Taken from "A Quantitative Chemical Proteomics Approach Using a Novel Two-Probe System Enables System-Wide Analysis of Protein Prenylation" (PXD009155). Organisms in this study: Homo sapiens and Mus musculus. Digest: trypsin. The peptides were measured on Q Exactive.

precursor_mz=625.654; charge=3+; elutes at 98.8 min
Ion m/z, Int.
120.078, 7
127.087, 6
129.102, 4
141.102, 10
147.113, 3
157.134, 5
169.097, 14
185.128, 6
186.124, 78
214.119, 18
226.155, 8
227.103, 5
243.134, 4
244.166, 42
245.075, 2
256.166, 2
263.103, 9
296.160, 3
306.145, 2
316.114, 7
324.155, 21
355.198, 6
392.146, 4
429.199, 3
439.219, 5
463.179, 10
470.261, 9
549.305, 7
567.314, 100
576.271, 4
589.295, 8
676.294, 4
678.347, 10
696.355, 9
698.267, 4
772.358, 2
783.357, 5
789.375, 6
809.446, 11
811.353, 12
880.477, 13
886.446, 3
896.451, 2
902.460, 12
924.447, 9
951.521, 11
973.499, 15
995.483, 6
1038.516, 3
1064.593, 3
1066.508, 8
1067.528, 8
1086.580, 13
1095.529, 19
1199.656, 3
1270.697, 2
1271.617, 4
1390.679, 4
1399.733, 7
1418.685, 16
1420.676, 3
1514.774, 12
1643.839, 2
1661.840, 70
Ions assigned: no ion series assigned
Putative peptide: unknown
Neutral mass: 1873.940 Da